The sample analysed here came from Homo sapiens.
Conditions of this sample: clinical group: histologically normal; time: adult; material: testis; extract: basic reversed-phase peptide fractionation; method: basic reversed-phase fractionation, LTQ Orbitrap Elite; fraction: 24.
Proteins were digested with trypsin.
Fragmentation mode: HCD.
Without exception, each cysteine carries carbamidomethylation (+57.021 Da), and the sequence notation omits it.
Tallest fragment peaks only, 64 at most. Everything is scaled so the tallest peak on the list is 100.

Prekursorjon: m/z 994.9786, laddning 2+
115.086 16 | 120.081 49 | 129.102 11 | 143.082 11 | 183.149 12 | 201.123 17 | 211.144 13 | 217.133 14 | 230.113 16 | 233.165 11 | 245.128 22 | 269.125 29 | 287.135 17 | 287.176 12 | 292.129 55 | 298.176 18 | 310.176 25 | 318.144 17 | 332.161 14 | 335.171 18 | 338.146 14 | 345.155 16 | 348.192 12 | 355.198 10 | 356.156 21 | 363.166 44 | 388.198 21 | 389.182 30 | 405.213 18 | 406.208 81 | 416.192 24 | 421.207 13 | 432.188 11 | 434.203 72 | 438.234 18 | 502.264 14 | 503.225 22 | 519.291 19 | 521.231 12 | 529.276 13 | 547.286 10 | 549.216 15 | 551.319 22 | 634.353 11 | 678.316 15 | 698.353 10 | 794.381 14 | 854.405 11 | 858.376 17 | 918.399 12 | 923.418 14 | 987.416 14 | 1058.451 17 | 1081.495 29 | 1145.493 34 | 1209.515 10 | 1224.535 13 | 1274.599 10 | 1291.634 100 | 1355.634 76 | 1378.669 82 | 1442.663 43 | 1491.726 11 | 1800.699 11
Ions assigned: 310.176: y2, 438.234: y3, 551.319: y4, 698.353: y5, 858.376: y6, 987.416: y7, 1145.493: y9, 1355.634: y11, 678.316: y11²⁺, 1442.663: y12, 143.082: b2, 230.113: b3, 287.135: b4, 434.203: b5, 547.286: b6, 129.102: y1-H2O, 421.207: y3-NH3, 634.353: y5-CH4SO, 794.381: y6-CH4SO, 1081.495: y9-CH4SO, 1291.634: y11-CH4SO, 1378.669: y12-CH4SO, 269.125: b4-H2O, 416.192: b5-H2O, 529.276: b6-H2O, 115.086: a2, 406.208: a5, 519.291: a6, 292.129: internal SGF, 298.176: internal ISP, 348.192: internal FIS, 363.166: internal ASGF, 389.182: internal M[+15.9949]LQ, 405.213: internal LQY, 549.216: internal CM[+15.9949]LQ, 120.081: imm(F)
Putative peptide: AASGFISPLSAECM[+15.9949]LQYK [99%]
Formula: C87H137N21O28S2; Calculated monoisotopic mass: 1987.9383 Da; Mass error: +2.2 ppm; Backbone bonds with an ion: 13 of 17